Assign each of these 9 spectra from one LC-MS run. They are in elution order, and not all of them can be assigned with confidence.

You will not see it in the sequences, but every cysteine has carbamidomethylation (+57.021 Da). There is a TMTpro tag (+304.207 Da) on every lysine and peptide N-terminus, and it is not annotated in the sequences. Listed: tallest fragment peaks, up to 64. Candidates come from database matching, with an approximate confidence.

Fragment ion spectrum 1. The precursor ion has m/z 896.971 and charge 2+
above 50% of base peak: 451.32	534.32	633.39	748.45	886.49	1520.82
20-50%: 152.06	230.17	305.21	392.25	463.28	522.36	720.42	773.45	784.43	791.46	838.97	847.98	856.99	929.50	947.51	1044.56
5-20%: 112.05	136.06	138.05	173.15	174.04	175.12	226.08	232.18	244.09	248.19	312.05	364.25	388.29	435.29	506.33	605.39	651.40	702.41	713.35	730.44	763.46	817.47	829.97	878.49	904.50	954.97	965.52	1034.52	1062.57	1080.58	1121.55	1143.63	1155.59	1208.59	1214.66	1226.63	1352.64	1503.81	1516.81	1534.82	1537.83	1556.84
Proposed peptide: SAAVSASS[Phospho]PEAK
Posterior probability: 99%
Modified residues: phosphorylation on S8 | Intensity explained: 56% | Bonds covered: 11 of 11 | Taxon: Mus musculus | Observed mass: 1791.927 Da | Order taken from the database: none
What each peak is: 305.21 = tag ion; 364.25 = a1; 392.25 = b1; 435.29 = a2; 451.32 = y1; 463.28 = b2; 506.33 = a3; 522.36 = y2; 534.32 = b3; 605.39 = a4; 633.39 = b4; 651.40 = y3; 702.41 = b5-H2O; 720.42 = b5; 730.44 = y4-H2O; 748.45 = y4; 763.46 = a6; 773.45 = b6-H2O; 791.46 = b6; 817.47 = y5-H3PO4; 847.98 = precursor-H3PO4++; 878.49 = b7; 904.50 = y6-H3PO4; 947.51 = b8-H3PO4; 1044.56 = b9-H3PO4; 1062.57 = y8-H3PO4

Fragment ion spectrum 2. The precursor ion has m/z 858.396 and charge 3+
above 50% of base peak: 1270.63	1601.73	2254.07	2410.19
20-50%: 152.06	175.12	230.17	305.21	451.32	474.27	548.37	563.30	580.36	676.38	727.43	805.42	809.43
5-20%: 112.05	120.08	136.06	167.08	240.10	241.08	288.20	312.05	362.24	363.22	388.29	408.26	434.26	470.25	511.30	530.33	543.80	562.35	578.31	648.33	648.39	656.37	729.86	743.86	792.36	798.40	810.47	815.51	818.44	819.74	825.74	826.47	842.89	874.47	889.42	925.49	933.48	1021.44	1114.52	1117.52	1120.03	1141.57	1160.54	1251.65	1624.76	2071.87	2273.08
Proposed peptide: REGPVGGES[Phospho]DSEDM[Oxidation]FEK
Posterior probability: 98%
Modified residues: phosphorylation on S9 and oxidation on M14 | Intensity explained: 32% | Bonds covered: 5 of 16 | Taxon: Mus musculus | Observed mass: 2572.166 Da | Order taken from the database: R1-E8, S9-D13
What each peak is: 120.08 = imm. F; 305.21 = tag ion; 451.32 = y1; 543.80 = b8++; 562.35 = y2-H2O; 578.31 = b9-H3PO4++; 580.36 = y2; 727.43 = y3; 743.86 = b12-H3PO4++; 810.47 = y4-CH4SO; 825.74 = precursor-H3PO4+++; 826.47 = b5-NH3; 874.47 = y4; 925.49 = y5-CH4SO; 1141.57 = y7-CH4SO; 1270.63 = b10-H3PO4; 1601.73 = b13-H3PO4

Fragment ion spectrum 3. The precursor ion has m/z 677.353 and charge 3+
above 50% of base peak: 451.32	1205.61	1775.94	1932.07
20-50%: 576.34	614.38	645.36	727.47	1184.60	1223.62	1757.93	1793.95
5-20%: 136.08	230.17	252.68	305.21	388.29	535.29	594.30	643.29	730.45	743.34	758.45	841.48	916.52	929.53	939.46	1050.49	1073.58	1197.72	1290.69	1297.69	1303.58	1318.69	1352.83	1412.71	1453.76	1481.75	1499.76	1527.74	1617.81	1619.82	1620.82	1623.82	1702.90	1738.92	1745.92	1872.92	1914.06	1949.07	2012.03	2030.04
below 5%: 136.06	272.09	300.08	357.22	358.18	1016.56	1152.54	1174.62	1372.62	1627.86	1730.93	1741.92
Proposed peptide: RDS[Phospho]LTGSSDLYK
Posterior probability: 99%
Modified residues: phosphorylation on S3 | Intensity explained: 41% | Bonds covered: 9 of 11 | Taxon: Mus musculus | Observed mass: 2029.037 Da | Order taken from the database: R1-D2, S8-D9
What each peak is: 136.08 = imm. Y; 305.21 = tag ion; 451.32 = y1; 576.34 = b2; 614.38 = y2; 643.29 = b9-H2O++; 645.36 = b3-H3PO4; 727.47 = y3; 743.34 = b3; 758.45 = b4-H3PO4; 916.52 = b6-H3PO4; 929.53 = y5; 939.46 = b5-H2O; 1016.56 = y6; 1073.58 = y7; 1174.62 = y8; 1205.61 = b9-H3PO4; 1303.58 = b9; 1318.69 = b10-H3PO4; 1481.75 = b11-H3PO4; 2030.04 = precursor

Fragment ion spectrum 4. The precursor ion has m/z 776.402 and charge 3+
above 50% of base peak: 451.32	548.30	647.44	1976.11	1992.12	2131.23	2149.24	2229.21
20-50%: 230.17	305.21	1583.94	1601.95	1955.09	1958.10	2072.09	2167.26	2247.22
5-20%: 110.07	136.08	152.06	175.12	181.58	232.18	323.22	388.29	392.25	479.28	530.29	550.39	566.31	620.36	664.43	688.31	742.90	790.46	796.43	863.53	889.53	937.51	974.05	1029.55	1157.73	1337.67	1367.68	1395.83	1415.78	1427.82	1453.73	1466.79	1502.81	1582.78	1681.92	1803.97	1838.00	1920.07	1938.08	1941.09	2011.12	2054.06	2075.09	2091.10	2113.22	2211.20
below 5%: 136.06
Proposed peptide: SSS[Phospho]PVTELTARS[Phospho]PVK
Posterior probability: 85%
Other contenders: SSSPVT[Phospho]ELTARS[Phospho]PVK, 15%
Too few site-determining ions to place the modification firmly.
Modified residues: phosphorylation on S3 and phosphorylation on S12 | Intensity explained: 24% | Bonds covered: 6 of 14 | Taxon: Mus musculus | Observed mass: 2326.184 Da | Order taken from the database: P4-S12
What each peak is (best match): 305.21 = tag ion; 392.25 = b1; 451.32 = y1; 479.28 = b2; 548.30 = b3-H3PO4; 550.39 = y2; 647.44 = y3; 796.43 = y4-H2O; 1157.73 = y8-H3PO4; 1415.78 = b11-H3PO4; 1582.78 = b12-H3PO4; 1583.94 = y12-H3PO4; 1681.92 = y12

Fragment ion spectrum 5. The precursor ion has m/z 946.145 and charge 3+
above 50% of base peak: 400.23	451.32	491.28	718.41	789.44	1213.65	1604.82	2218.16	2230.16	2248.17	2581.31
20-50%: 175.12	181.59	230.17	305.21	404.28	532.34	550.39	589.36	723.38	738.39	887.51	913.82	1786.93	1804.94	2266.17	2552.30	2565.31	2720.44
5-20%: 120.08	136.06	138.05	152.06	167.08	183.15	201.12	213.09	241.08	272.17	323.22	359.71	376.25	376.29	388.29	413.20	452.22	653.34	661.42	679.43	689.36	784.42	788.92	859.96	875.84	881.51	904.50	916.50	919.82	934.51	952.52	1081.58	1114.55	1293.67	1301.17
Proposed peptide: ADGPRPSLDYVELSPLAPSS[Phospho]PQR
Posterior probability: 75%
Other contenders: ADGPRPSLDYVELSPLAPS[Phospho]SPQR, 10%; another sequence or form, 15%
Too few site-determining ions to place the modification firmly.
Taxon: Mus musculus | Observed mass: 2835.413 Da
What each peak is (best match): 175.12 = y1; 305.21 = tag ion; 376.25 = b1; 400.23 = y3; 413.20 = internal-PSLD; 491.28 = b2; 653.34 = y6-H3PO4; 738.39 = b11++; 784.42 = b5-NH3; 934.51 = y9-H3PO4; 1213.65 = b9; 1604.82 = b12; 1786.93 = b14-H2O; 1804.94 = b14; 2248.17 = y21-H3PO4

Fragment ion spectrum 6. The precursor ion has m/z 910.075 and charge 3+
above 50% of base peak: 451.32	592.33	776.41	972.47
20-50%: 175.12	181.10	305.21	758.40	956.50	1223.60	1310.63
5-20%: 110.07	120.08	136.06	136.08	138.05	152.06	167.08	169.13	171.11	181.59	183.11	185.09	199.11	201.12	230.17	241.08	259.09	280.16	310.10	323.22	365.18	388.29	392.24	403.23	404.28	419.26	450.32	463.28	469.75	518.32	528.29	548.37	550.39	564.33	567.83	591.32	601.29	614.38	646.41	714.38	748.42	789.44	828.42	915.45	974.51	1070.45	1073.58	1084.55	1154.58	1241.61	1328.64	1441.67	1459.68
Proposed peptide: SAEPSPTVMSS[Phospho]SLGSNLS[Phospho]ELDR
Posterior probability: 40%
Other contenders: SAEPSPTVMS[Phospho]SSLGSNLS[Phospho]ELDR, 30%; SAEPSPTVMSSS[Phospho]LGSNLS[Phospho]ELDR, 25%
Too few site-determining ions to place the modification firmly.
Taxon: Mus musculus | Observed mass: 2727.203 Da
What each peak is (best match): 167.08 = internal-PS-H2O; 171.11 = internal-LG; 175.12 = y1; 181.10 = internal-PT-H2O; 183.11 = internal-TV-H2O; 185.09 = internal-PS; 199.11 = internal-PT; 201.12 = internal-TV; 305.21 = tag ion; 392.24 = b1; 403.23 = y3; 463.28 = b2; 564.33 = a3; 592.33 = b3; 601.29 = y5-H3PO4; 714.38 = y6-H3PO4; 748.42 = a5; 758.40 = b5-H2O; 776.41 = b5; 828.42 = y7-H3PO4; 915.45 = y8-H3PO4; 956.50 = b7-H2O; 972.47 = y9-H3PO4; 974.51 = b7; 1070.45 = y9; 1073.58 = b8

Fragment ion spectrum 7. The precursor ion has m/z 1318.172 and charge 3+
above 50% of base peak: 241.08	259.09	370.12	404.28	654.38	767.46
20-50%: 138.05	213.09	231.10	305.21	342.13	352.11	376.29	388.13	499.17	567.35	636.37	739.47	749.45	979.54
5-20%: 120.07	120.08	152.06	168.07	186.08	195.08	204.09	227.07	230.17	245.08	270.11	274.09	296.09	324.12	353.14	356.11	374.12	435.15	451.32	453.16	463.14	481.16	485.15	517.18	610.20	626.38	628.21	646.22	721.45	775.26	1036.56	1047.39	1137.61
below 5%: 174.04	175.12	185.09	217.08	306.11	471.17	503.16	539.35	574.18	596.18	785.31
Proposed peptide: VYSLPDGTFS[Phospho]SEEDEEDEEEEEEEEEEEET
Posterior probability: 45%
Other contenders: VYSLPDGTFSS[Phospho]EEDEEDEEEEEEEEEEEET, 30%; VYSLPDGTFSSEEDEEDEEEEEEEEEEEET[Phospho], 10%; another sequence or form, 15%
Too few site-determining ions to place the modification firmly.
Taxon: Mus musculus | Observed mass: 3951.494 Da
What each peak is (best match): 120.07 = y1; 120.08 = imm. F; 185.09 = internal-PD-CO; 213.09 = internal-PD; 217.08 = internal-SE; 227.07 = internal-ED-H2O; 231.10 = y2-H2O; 241.08 = internal-EE-H2O; 245.08 = internal-ED; 259.09 = internal-EE; 270.11 = internal-PDG; 305.21 = tag ion; 356.11 = internal-EED-H2O; 370.12 = internal-EEE-H2O; 374.12 = internal-EED; 376.29 = a1; 388.13 = internal-EEE; 404.28 = b1; 503.16 = internal-EEDE; 517.18 = internal-EEEE; 539.35 = a2; 567.35 = b2; 626.38 = a3; 636.37 = b3-H2O; 654.38 = b3; 739.47 = a4; 749.45 = b4-H2O; 767.46 = b4; 979.54 = b6; 1036.56 = b7; 1137.61 = b8

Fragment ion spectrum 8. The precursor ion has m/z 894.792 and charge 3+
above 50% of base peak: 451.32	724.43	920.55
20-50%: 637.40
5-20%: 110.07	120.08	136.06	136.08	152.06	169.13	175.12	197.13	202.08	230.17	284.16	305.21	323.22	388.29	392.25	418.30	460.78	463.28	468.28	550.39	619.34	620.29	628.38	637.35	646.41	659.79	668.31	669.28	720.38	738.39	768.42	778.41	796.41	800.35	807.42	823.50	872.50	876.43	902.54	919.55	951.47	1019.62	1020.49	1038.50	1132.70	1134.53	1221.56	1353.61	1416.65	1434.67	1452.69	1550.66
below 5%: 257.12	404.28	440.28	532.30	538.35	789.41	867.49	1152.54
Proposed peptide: SASSTS[Phospho]SGSNSNVLVPVSWK
Posterior probability: 45%
Other contenders: SASSTSS[Phospho]GSNSNVLVPVSWK, 25%; SASSTSSGS[Phospho]NSNVLVPVSWK, 10%; SAS[Phospho]STSSGSNSNVLVPVSWK, 5%
Too few site-determining ions to place the modification firmly.
Taxon: Mus musculus | Observed mass: 2681.354 Da
What each peak is (best match): 169.13 = internal-VP-CO; 197.13 = internal-VP; 202.08 = internal-SN; 284.16 = internal-PVS; 305.21 = tag ion; 392.25 = b1; 451.32 = y1; 460.78 = y5++; 463.28 = b2; 532.30 = b3-H2O; 619.34 = b4-H2O; 637.35 = b4; 637.40 = y2; 720.38 = b5-H2O; 724.43 = y3; 738.39 = b5; 807.42 = b6-H3PO4; 823.50 = y4; 902.54 = y5-H2O; 920.55 = y5; 951.47 = b8-H3PO4; 1019.62 = y6; 1038.50 = b9-H3PO4; 1132.70 = y7; 1152.54 = b10-H3PO4; 1353.61 = b12-H3PO4; 1452.69 = b13-H3PO4; 1550.66 = b13

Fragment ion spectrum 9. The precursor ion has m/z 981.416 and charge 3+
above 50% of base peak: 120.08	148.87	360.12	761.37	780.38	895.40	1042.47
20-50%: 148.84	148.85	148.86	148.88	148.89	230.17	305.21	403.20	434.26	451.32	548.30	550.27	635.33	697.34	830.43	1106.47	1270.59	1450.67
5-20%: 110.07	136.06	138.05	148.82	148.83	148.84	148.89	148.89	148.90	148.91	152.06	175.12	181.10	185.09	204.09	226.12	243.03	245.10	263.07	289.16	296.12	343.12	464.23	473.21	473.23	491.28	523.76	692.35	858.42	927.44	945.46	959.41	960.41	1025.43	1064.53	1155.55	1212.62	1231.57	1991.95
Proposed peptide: EGGSGS[Phospho]PSFSSPM[Oxidation]DIFDM[Oxidation]FFGGGGR
Posterior probability: 98%
Modified residues: phosphorylation on S6, oxidation on M13 and oxidation on M18 | Intensity explained: 55% | Bonds covered: 12 of 24 | Taxon: Mus musculus | Observed mass: 2941.226 Da | Order taken from the database: S6-I15, D17-M18
What each peak is: 120.08 = imm. F; 175.12 = y1; 289.16 = y3; 305.21 = tag ion; 360.12 = internal-PM[Oxidation]D; 403.20 = y5; 434.26 = b1; 473.21 = internal-PM[Oxidation]DI; 491.28 = b2; 548.30 = b3; 550.27 = y6; 635.33 = b4; 692.35 = b5; 697.34 = y7; 761.37 = b6-H3PO4; 780.38 = y8-CH4SO; 858.42 = b7-H3PO4; 895.40 = y9-CH4SO; 945.46 = b8-H3PO4; 959.41 = y9; 960.41 = y9 13C; 1025.43 = b8-H2O; 1042.47 = y10-CH4SO; 1106.47 = y10; 1155.55 = y11-CH4SO; 1270.59 = y12-CH4SO

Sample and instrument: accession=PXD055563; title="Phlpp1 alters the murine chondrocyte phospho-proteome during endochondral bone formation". The origin of the sample is Mus musculus. Sample details: material: chondrocytes; extract: phosphopeptide enriched (Fe-NTA); fraction: 07. Proteolysis was carried out with trypsin. Mass spectrometer used: Orbitrap Fusion Lumos.